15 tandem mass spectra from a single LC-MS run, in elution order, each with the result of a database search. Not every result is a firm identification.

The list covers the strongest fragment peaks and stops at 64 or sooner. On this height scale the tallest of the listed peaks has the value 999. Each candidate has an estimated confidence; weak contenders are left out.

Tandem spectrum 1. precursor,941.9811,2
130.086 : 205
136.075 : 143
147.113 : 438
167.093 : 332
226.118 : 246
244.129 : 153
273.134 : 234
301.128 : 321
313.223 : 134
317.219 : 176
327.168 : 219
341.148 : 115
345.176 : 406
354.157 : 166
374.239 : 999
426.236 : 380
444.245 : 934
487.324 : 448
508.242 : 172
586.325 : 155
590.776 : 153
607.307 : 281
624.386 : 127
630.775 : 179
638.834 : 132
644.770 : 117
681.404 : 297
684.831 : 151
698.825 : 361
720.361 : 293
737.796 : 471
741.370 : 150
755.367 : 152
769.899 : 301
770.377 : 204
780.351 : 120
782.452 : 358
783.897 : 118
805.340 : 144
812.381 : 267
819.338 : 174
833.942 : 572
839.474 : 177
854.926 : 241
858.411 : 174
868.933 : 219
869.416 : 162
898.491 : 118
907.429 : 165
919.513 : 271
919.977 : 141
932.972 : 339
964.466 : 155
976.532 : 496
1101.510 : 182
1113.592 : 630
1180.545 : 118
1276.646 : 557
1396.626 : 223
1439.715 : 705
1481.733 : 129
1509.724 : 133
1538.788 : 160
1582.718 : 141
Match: TDKVYYHH[Carbamidomethyl]TGHIGGIK - more likely than not, 65%; or TDKVYYH[Carbamidomethyl]HTGHIGGIK - less likely, 5%
Neutral mass: 1881.948 Da
Interpreted peaks (top candidate):
ion	m/z
y4	374.239
b4	444.245
y12	1439.715
y10	1113.592
y14^2	833.942
y11	1276.646
y9	976.532
y5	487.324
y1	147.113
b3	345.176
b4-H2O	426.236
b11^2	698.825
y8	782.452
p-H2O^2	932.972
internal-YH	301.128
y13^2	769.899
y7	681.404
y12^2	720.361
b5	607.307
b14^2	812.381
internal-YH-CO	273.134
b11	1396.626
b15^2	868.933
b3-H2O	327.168
y1-NH3	130.086
b6	770.377
b8	1101.510
y3	317.219
b7	907.429
y13	1538.788
internal-DK	244.129
b12^2	755.367
imm. Y	136.075
b12	1509.724
y11^2	638.834
a12	1481.733
y6	624.386

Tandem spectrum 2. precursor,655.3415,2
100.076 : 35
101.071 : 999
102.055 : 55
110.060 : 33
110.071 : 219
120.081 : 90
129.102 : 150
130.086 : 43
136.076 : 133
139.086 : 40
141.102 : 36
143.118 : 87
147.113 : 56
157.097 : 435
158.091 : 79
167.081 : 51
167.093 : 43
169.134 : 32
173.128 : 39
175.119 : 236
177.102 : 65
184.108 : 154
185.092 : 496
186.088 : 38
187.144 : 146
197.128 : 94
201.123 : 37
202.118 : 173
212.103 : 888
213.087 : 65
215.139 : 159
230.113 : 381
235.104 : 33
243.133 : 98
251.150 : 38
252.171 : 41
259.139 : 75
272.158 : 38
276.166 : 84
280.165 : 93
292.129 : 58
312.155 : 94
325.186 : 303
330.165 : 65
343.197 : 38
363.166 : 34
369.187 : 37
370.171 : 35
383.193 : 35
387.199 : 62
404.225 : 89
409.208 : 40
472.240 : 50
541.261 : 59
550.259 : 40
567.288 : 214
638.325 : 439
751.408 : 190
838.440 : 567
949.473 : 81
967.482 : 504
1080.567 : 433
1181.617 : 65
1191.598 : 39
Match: [Carbamidomethyl]-ATLESIAYQTR - highly likely, 85%
PTMs: carbamidomethylation on the N-terminus; Molecular formula: C56H92N16O20; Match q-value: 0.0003; Protein's organism: Escherichia coli; Neutral mass: 1308.668 Da
Interpreted peaks:
ion	m/z
a1	101.071
b2-H2O	212.103
y7	838.440
y8	967.482
y5	638.325
y9	1080.567
b2	230.113
b3-H2O	325.186
y1	175.119
y4	567.288
y6	751.408
a2	202.118
internal-TL	215.139
internal-TL-CO	187.144
imm. Y	136.076
internal-LE	243.133
internal-LES-H2O	312.155
internal-TL-H2O	197.128
y3	404.225
y2	276.166
y8-H2O	949.473
y1-NH3	158.091
y2-NH3	259.139
y10	1181.617
internal-LES	330.165
y3-NH3	387.199
b5-H2O	541.261
internal-YQ	292.129
imm. E	102.055
b4	472.240
y4-NH3	550.259
internal-SI-CO	173.128
b3	343.197
internal-SIA	272.158
internal-SI	201.123
internal-AYQ	363.166

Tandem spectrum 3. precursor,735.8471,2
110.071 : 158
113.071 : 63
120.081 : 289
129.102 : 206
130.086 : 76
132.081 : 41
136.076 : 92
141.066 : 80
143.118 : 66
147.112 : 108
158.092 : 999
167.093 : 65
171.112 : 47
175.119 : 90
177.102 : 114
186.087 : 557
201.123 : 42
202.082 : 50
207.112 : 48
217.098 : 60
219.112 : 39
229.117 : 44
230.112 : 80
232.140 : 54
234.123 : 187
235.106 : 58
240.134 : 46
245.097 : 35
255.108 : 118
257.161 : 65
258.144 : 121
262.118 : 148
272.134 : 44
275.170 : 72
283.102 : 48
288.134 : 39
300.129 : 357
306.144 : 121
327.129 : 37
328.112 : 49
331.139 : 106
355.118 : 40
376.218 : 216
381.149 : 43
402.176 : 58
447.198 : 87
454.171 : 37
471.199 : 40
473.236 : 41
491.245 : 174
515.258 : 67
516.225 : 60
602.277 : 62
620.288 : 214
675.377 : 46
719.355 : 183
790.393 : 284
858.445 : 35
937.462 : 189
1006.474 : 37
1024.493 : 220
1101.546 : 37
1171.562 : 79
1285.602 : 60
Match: [Carbamidomethyl]-GANFSFAVEDTQK - more likely than not, 70%
Neutral mass: 1469.680 Da
Interpreted peaks:
ion	m/z
a2	158.092
b2	186.087
b3	300.129
imm. F	120.081
y7	790.393
y9	1024.493
y3	376.218
y5	620.288
y1-H2O	129.102
y8	937.462
internal-NF-CO	234.123
y6	719.355
y4	491.245
internal-NF	262.118
internal-SFA	306.144
y2-NH3	258.144
y1	147.112
b4	447.198
internal-TQ	230.112
y10	1171.562
y1-NH3	130.086
y2	275.170
internal-AV-CO	143.118
y2-H2O	257.161
y5-H2O	602.277
y11	1285.602
internal-FS-H2O	217.098
internal-FS	235.106
internal-FS-CO	207.112
b3-NH3	283.102
internal-AV	171.112
internal-VE	229.117
a3	272.134
internal-VE-CO	201.123
y4-H2O	473.236
internal-SFA-H2O	288.134
internal-FA	219.112
y9-H2O	1006.474

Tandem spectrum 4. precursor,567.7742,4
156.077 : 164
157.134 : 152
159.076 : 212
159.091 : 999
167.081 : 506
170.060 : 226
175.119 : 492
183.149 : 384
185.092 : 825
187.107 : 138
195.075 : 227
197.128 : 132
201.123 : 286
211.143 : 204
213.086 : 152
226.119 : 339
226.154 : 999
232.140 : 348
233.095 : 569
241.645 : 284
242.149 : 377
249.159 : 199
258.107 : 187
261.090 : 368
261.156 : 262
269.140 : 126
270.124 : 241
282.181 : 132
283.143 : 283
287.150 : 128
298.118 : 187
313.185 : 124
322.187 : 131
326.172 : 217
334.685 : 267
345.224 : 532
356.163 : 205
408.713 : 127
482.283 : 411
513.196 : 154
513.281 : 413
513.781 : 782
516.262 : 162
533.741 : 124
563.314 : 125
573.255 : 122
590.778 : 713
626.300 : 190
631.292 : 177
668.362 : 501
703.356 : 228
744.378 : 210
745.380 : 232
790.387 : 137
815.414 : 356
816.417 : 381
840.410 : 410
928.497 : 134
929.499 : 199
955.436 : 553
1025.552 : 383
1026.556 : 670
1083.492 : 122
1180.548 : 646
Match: EMIQWSSPKPQN[Deamidated]GDWHIGR at M+1 - highly likely, 90%
PTMs: deamidation on N12; Molecular formula: C100H147N29O30S; Protein's organism: Escherichia coli; Neutral mass: 2267.068 Da (M+1 peak)
Interpreted peaks:
ion	m/z
internal-PK	226.154
imm. W	159.091
internal-SP	185.092
y10^2	590.778
y10	1180.548
a2	233.095
y8	955.436
y3	345.224
internal-SP-H2O	167.081
y5	668.362
y1	175.119
y4	482.283
y7	840.410
internal-IQ	242.149
b2	261.090
y2	232.140
internal-PQ	226.119
y4^2	241.645
y5^2	334.685
y12^2	703.356
y5-NH3^2	326.172
b3-H2O	356.163
internal-PQN[Deamidated]GD	513.196
y14^2	790.387
y9-NH3^2	533.741
internal-SPK	313.185
y9	1083.492

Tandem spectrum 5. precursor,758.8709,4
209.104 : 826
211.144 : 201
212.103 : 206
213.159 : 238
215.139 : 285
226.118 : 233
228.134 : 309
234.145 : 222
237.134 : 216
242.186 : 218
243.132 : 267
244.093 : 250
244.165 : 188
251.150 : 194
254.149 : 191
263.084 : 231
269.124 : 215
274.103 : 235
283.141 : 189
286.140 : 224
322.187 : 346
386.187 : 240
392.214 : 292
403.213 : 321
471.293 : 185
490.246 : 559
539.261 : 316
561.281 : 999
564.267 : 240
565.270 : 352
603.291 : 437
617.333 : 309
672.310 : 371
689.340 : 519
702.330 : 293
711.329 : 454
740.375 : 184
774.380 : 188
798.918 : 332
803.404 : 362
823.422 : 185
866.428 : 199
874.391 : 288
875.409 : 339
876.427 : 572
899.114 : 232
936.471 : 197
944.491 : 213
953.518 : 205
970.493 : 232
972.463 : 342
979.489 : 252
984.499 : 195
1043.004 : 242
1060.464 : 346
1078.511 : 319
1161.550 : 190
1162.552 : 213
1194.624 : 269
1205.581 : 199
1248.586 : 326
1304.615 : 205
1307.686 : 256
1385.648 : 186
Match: AENLHHFLDAGVLEVHSSAGAWQASPMR at M+2 - almost certain, 99%
PTMs: none; Molecular formula: C133H200N40O40S; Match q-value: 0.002; Protein's organism: Escherichia coli; Neutral mass: 3031.454 Da (M+2 peak)
Interpreted peaks:
ion	m/z
y5	561.281
y4	490.246
y6	689.340
b11^2	603.291
y6-NH3	672.310
b5	565.270
b9-NH3	1060.464
y7	875.409
y12	1248.586
y3	403.213
b21^2	1078.511
b9^2	539.261
internal-NL	228.134
b6	702.330
internal-EN	244.093
b20^2	1043.004
y3-NH3	386.187
internal-VL	213.159
internal-VH	237.134
b8-H2O	944.491
b22-H2O^2	1162.552
b12	1304.615
b11	1205.581
internal-LH	251.150
y11	1161.550
b5^2	283.141
y13	1385.648
b15^2	823.422

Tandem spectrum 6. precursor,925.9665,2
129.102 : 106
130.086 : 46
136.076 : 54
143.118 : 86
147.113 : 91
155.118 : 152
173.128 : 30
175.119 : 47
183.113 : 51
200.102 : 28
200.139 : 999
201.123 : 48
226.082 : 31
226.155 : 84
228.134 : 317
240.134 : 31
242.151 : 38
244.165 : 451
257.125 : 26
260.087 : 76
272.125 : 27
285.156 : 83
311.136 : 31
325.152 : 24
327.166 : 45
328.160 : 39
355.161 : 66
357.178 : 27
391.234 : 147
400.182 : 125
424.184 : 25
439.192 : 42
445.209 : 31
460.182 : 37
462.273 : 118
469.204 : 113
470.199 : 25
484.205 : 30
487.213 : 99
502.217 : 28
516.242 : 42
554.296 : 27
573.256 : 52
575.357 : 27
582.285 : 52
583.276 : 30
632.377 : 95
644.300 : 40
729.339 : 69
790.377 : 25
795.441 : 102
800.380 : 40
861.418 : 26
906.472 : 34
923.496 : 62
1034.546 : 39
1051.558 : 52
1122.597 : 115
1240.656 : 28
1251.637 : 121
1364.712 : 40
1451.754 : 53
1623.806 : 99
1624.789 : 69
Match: [Carbamidomethyl]-AVGDSLEAQQYGIAFPK - more likely than not, 70%
Neutral mass: 1849.918 Da
Interpreted peaks:
ion	m/z
a2	200.139
y2	244.165
b2	228.134
y3	391.234
b4	400.182
y11	1251.637
y4	462.273
y10	1122.597
b5-H2O	469.204
y1-H2O	129.102
y7	795.441
b5	487.213
y15	1623.806
y6	632.377
y1	147.113
y2-H2O	226.155
b3	285.156
internal-GDS	260.087
b7	729.339
y8	923.496
imm. Y	136.076
y13	1451.754
b6-H2O	582.285
y9	1051.558
internal-SL-H2O	183.113
internal-SL	201.123
y1-NH3	130.086
b8	800.380
y12	1364.712
internal-AQQ	328.160
internal-GIA	242.151
y8-NH3	906.472
internal-SL-CO	173.128
internal-AQ	200.102
internal-VGD	272.125
y5	575.357
internal-QQ	257.125

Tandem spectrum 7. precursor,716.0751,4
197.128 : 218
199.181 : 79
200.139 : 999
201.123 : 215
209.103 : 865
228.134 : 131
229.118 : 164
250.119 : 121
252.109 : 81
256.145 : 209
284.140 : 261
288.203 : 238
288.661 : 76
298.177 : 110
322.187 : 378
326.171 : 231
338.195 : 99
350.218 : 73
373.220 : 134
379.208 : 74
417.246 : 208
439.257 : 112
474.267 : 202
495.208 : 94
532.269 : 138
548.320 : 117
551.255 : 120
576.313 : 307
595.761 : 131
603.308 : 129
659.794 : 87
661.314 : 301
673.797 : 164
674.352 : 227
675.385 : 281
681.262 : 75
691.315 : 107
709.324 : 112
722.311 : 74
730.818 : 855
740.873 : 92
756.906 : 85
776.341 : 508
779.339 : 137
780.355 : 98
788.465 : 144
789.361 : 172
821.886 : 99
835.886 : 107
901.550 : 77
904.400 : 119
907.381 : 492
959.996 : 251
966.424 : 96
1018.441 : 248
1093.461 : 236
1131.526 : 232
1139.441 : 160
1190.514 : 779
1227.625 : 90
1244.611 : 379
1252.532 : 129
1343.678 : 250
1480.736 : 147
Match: AHIGGN[Deamidated]GTAGEWGHNPLPWMDEDELR at M+1 - highly likely, 90%
PTMs: deamidation on N6; Molecular formula: C124H178N36O41S; Protein's organism: Escherichia coli; Neutral mass: 2860.271 Da (M+1 peak)
Interpreted peaks:
ion	m/z
b2	209.103
b15^2	730.818
y9	1190.514
y6	776.341
y7	907.381
b3	322.187
y5	661.314
internal-PW	284.140
y2	288.203
y8	1093.461
internal-PW-CO	256.145
y3	417.246
b14^2	673.797
y4	532.269
b16^2	779.339
internal-IGG	228.134
y9^2	595.761
b6	551.255
b8	709.324
b17^2	835.886
b8-H2O	691.315
b11	966.424
internal-WGHN	495.208
internal-HN	252.109
b4	379.208
b15-NH3^2	722.311

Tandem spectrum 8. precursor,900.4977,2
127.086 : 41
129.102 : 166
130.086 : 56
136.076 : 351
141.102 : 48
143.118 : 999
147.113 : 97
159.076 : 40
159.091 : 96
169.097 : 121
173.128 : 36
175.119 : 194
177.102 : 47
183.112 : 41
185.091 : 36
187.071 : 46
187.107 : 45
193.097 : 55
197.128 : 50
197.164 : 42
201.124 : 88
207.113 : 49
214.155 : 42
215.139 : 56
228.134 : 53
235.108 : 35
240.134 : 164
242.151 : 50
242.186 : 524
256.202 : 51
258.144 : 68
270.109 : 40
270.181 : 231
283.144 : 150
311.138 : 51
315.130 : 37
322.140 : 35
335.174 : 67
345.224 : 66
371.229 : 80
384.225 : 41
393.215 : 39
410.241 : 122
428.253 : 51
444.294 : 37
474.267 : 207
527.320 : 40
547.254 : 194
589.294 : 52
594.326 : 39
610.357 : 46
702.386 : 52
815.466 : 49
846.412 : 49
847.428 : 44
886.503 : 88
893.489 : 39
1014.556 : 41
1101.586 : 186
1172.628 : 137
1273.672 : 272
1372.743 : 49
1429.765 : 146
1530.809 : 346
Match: [Carbamidomethyl]-IVTGVTASQALLDEAVR - more likely than not, 70%
Neutral mass: 1798.981 Da
Interpreted peaks:
ion	m/z
a1	143.118
a2	242.186
y15	1530.809
y12	1273.672
b2	270.181
y4	474.267
y1	175.119
y10	1101.586
internal-VTG-H2O	240.134
y14	1429.765
y11	1172.628
b4-H2O	410.241
internal-VT	201.124
y8	886.503
b3	371.229
internal-VTG	258.144
y3	345.224
y5	589.294
y6	702.386
b4	428.253
y13	1372.743
y7	815.466
b6-H2O	610.357
internal-VT-H2O	183.112
y9	1014.556
internal-TG	159.076
b5	527.320
internal-VT-CO	173.128

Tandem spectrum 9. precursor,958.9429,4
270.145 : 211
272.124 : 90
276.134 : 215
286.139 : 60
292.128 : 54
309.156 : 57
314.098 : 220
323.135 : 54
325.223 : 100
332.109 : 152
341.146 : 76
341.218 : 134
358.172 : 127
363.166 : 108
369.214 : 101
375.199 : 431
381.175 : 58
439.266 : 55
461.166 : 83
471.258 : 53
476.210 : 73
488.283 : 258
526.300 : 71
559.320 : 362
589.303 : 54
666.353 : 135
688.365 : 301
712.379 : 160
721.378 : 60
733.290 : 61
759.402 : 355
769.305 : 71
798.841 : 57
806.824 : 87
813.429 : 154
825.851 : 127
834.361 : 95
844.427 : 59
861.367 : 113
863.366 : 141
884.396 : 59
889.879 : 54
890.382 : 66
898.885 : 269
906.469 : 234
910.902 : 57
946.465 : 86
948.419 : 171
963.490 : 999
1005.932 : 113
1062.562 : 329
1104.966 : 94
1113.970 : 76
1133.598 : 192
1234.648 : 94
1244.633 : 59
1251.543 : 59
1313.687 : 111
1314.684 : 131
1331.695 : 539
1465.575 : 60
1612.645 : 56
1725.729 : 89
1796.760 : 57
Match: KPVNSWTC[Glutathione]EDFLAVDESFQPTAVGFAEALNNK - highly likely, 85%
PTMs: glutathionylation on C8; Molecular formula: C168H250N42O57S2; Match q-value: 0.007; Protein's organism: Escherichia coli; Neutral mass: 3831.742 Da
Interpreted peaks:
ion	m/z
y9	963.490
y13	1331.695
y3	375.199
y5	559.320
y7	759.402
y10	1062.562
y6	688.365
b13^2	898.885
y4	488.283
y8	906.469
internal-DES-H2O	314.098
internal-FQ	276.134
internal-PTA	270.145
y11	1133.598
b14^2	948.419
b6	712.379
b7	813.429
internal-DES	332.109
b12^2	863.366
y13^2	666.353
y13-H2O M+1	1314.684
y3-NH3	358.172
b15^2	1005.932
y13-H2O	1313.687
internal-SFQ	363.166
internal-PTAV	369.214
b3	325.223
b17-H2O^2	1104.966
y12	1234.648
internal-AEA	272.124
b12	1725.729
b11^2	806.824
y9-NH3	946.465
b17^2	1113.970
b5	526.300
b13-H2O^2 M+1	890.382
b10^2	733.290
b10	1465.575
y14-H2O^2	721.378
internal-AVD	286.139
b19^2	1251.543
b13	1796.760
b11	1612.645
b4	439.266
b13-H2O^2	889.879
y4-NH3	471.258

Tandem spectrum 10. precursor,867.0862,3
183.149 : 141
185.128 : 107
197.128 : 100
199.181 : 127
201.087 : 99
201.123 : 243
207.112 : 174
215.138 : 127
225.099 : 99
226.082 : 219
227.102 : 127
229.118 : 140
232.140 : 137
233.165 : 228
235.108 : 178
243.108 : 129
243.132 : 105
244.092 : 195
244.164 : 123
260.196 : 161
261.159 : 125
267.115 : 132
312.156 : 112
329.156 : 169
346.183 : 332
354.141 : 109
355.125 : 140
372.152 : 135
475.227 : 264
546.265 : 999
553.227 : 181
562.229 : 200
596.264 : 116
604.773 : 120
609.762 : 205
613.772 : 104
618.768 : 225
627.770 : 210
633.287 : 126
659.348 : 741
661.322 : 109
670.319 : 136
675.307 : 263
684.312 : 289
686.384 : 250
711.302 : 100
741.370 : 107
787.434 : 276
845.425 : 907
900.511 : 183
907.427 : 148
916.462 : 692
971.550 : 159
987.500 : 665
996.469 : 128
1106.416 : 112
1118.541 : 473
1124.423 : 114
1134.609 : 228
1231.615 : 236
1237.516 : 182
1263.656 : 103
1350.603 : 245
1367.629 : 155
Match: QNEPEDHFGSLLLMAAWLAENGR at M+1 - almost certain, 99%
PTMs: none; Molecular formula: C114H172N32O36S; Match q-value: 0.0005; Protein's organism: Escherichia coli; Neutral mass: 2598.237 Da (M+1 peak)
Interpreted peaks:
ion	m/z
y5	546.265
y7	845.425
y6	659.348
y8	916.462
y9	987.500
y10	1118.541
y3	346.183
b12^2	684.312
y4	475.227
b12-H2O^2	675.307
b12-NH3	1350.603
internal-SL	201.123
y11	1231.615
b11-H2O^2	618.768
b2-NH3	226.082
b11^2	627.770
b10-H2O^2	562.229
internal-NE	244.092
b11-NH3	1237.516
y3-NH3	329.156
b12	1367.629
b3-NH3	355.125
y2	232.140
b3	372.152
b2	243.108
internal-EP	227.102
b10-NH3	1124.423
b3-H2O	354.141
internal-LA	185.128
internal-AE	201.087
b2-H2O	225.099

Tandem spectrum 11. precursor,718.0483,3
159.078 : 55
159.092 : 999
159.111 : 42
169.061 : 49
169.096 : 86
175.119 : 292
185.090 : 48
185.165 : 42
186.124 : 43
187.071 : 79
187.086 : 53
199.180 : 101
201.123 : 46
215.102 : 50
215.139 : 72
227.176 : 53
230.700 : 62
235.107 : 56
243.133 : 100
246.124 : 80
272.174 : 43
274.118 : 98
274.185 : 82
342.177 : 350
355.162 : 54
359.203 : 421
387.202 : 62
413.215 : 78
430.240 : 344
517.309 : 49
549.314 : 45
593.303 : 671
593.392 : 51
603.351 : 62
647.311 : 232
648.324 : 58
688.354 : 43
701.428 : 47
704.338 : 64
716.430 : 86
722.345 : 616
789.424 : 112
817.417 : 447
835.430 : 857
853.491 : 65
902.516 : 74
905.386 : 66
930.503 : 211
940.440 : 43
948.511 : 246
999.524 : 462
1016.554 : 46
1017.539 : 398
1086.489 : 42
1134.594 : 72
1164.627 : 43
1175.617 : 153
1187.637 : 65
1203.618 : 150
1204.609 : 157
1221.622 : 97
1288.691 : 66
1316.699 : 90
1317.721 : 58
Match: FREVDAVLSWLLEYAPSR at M+1 - almost certain, 99%
PTMs: none; Molecular formula: C100H151N25O28; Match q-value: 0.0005; Protein's organism: Escherichia coli; Neutral mass: 2151.123 Da (M+1 peak)
Interpreted peaks:
ion	m/z
imm. W	159.092
y7	835.430
y5	593.303
y6	722.345
b9-H2O	999.524
b7	817.417
y3	359.203
b9	1017.539
y3-NH3	342.177
y4	430.240
y1	175.119
y8	948.511
b5	647.311
b8	930.503
a10	1175.617
b10	1203.618
a7	789.424
internal-LL-CO	199.180
internal-LE	243.133
internal-SW	274.118
y10	1221.622
b11	1316.699
internal-AP	169.096
internal-SW-CO	246.124
internal-DA	187.071
y4-NH3	413.215
y9	1134.594
internal-LE-CO	215.139
y6-H2O	704.338
internal-LSW	387.202
internal-YA	235.107
internal-LL	227.176
internal-VD	215.102
internal-PS	185.090
internal-LS	201.123

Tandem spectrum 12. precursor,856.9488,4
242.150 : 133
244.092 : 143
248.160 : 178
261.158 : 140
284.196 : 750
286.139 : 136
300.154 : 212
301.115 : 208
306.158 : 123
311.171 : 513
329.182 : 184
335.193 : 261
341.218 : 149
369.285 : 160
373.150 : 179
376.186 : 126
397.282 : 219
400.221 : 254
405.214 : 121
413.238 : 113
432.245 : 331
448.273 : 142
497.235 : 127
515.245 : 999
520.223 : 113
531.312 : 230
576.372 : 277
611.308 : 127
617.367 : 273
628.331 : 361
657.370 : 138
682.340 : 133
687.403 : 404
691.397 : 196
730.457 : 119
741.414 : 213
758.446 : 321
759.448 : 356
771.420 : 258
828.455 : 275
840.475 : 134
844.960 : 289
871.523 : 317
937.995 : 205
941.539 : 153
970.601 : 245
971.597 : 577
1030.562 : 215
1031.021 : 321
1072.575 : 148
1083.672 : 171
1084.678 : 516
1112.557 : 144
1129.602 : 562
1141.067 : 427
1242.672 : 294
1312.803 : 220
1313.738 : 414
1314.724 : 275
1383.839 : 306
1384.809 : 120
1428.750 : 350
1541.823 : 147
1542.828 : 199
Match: IVALYGLGDQLGYGEWFLDALGMLHDKLSTK at M+1 - almost certain, 99%
PTMs: none; Molecular formula: C159H243N37O45S; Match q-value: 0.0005; Protein's organism: Escherichia coli; Neutral mass: 3423.766 Da (M+1 peak)
Interpreted peaks:
ion	m/z
b3	284.196
y10	1129.602
y20^2	1141.067
y12	1313.738
y13	1428.750
y18^2	1031.021
y11	1242.672
y15^2	844.960
y5	576.372
y7	828.455
b6	617.367
y3	335.193
y14^2	771.420
b4	397.282
b10	1030.562
internal-LDA	300.154
internal-GDQ	301.115
y16^2	937.995
y14 M+1	1542.828
y6	691.397
internal-GEW	373.150
y2	248.160
a4	369.285
y8	941.539
y9	1072.575
y14	1541.823
y19^2	1112.557
internal-DQ	244.092
y4	448.273
internal-FL	261.158
y12^2	657.370
internal-LGD	286.139
internal-QL	242.150
internal-FLD	376.186
internal-ALYG	405.214
b7	730.457
internal-LDAL	413.238

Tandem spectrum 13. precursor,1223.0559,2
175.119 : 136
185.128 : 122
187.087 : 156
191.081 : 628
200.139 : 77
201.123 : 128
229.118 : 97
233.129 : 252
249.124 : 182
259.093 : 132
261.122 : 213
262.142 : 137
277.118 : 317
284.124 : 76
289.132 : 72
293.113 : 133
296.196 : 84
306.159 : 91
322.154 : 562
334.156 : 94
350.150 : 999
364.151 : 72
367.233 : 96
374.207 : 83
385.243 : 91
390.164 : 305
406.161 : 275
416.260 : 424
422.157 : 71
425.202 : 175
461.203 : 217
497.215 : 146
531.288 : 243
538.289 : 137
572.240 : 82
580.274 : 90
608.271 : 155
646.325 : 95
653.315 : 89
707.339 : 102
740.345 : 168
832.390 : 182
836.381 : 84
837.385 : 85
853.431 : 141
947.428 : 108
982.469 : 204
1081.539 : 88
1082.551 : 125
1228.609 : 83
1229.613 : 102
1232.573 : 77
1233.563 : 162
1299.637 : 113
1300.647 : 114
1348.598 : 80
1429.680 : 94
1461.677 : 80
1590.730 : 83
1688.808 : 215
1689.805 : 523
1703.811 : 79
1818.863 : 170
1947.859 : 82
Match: YWFEEPYEAFVELSDLYDK at M+2 - almost certain, 99%
PTMs: none; Molecular formula: C118H155N21O36; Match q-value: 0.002; Protein's organism: Escherichia coli; Neutral mass: 2444.097 Da (M+2 peak)
Interpreted peaks:
ion	m/z
b2	350.150
a2	322.154
y14 M+1	1689.805
internal-EPY	390.164
internal-FEE	406.161
internal-PYEA	461.203
y14	1688.808
y8	982.469
y3	425.202
y6	740.345
internal-PYEAF	608.271
b3	497.215
y7	853.431
y2	262.142
y4	538.289
y9 M+1	1082.551
y11 M+1	1300.647
y11	1299.637
internal-PYEAFV	707.339
y10 M+1	1229.613
y5	653.315
y9	1081.539
y10	1228.609
internal-YEA	364.151

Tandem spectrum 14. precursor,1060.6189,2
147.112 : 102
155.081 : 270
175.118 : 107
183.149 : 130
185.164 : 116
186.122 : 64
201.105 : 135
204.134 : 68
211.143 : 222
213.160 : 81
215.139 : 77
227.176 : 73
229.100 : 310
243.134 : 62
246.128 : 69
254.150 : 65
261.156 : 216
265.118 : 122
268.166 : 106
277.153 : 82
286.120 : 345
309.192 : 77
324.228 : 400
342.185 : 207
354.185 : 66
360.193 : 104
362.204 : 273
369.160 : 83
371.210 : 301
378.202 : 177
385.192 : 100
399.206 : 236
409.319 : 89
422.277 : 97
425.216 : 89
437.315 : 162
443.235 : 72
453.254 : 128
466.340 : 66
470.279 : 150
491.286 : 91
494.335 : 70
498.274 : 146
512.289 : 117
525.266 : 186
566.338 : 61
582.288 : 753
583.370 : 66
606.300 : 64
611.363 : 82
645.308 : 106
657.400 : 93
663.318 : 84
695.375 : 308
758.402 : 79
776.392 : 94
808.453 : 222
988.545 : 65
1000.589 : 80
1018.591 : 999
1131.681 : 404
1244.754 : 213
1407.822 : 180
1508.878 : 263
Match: LVGPMITYLLPLLIGYTGGK at M+1 - almost certain, 99%
PTMs: none; Molecular formula: C102H167N21O25S; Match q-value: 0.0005; Protein's organism: Escherichia coli; Neutral mass: 2119.223 Da (M+1 peak)
Interpreted peaks:
ion	m/z
y10	1018.591
y6	582.288
y11	1131.681
internal-LLP	324.228
internal-GPM	286.120
internal-PM	229.100
y7	695.375
y4	362.204
internal-GP	155.081
y14	1508.878
internal-GPMI	399.206
internal-LP	211.143
y8	808.453
y3	261.156
y12	1244.754
internal-PMI	342.185
y5	525.266
y13	1407.822
internal-ITY	378.202
internal-LLPL	437.315
a5	470.279
b5	498.274
internal-PM-CO	201.105
internal-LP-CO	183.149
internal-TY	265.118
a2	185.164
internal-ITY-H2O	360.193
y1	147.112
internal-VGPM	385.192
internal-PLLIGY	657.400
internal-ITYL	491.286
b6	611.363
internal-YL	277.153
b2	213.160
y10-H2O	1000.589
internal-IT	215.139
internal-LL	227.176
internal-PMIT	443.235
internal-PLLIG	494.335
y2	204.134
internal-VGP	254.150
b9	988.545
y2-H2O	186.122
y11^2	566.338

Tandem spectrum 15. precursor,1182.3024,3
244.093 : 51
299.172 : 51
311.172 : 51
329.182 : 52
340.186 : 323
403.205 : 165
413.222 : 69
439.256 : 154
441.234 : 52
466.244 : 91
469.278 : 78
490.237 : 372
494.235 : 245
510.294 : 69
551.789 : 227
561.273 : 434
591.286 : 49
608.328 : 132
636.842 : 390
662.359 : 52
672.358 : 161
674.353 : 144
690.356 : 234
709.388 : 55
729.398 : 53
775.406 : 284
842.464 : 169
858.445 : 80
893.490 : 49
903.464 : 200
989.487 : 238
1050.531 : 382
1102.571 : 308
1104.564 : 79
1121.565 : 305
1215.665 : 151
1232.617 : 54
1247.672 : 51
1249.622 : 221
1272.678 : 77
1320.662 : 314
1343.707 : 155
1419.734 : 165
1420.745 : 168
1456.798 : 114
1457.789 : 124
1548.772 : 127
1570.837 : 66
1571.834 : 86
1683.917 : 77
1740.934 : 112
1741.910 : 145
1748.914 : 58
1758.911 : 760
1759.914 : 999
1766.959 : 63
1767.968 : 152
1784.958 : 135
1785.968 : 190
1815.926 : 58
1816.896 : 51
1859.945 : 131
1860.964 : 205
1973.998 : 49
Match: DQLHPVPAMLLGALNLTPIEVAQAFQTIASGGNR at M+2 - almost certain, 99%
PTMs: none; Molecular formula: C157H256N44O47S; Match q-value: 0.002; Protein's organism: Escherichia coli; Neutral mass: 3543.885 Da (M+2 peak)
Interpreted peaks:
ion	m/z
y17 M+1	1759.914
y17	1758.911
y6	561.273
b12^2	636.842
y10	1050.531
y5	490.237
internal-PIE	340.186
y13	1320.662
b10	1102.571
y11	1121.565
y8	775.406
b4	494.235
b9	989.487
b6	690.356
b10^2	551.789
y12	1249.622
y18 M+1	1860.964
y9	903.464
b17 M+1	1785.968
b16^2	842.464
y14 M+1	1420.745
y14	1419.734
y4	403.205
b13^2	672.358
b13	1343.707
internal-PIEV	439.256
b17-H2O M+1	1767.968
b11	1215.665
y7	674.353
b17	1784.958
b11^2	608.328
y18	1859.945
y15	1548.772
b14	1456.798
b15 M+1	1571.834
b8	858.445
b12	1272.678
b16	1683.917
internal-PAML	413.222
internal-PIEVA	510.294
b15	1570.837
b17-H2O	1766.959
internal-TPIE	441.234
a6	662.359
a3	329.182
b2	244.093
internal-ALN	299.172
b5	591.286

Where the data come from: The sample was taken from Escherichia coli. The digestion used trypsin. Spectra were acquired by HCD fragmentation; the instrument was Q Exactive.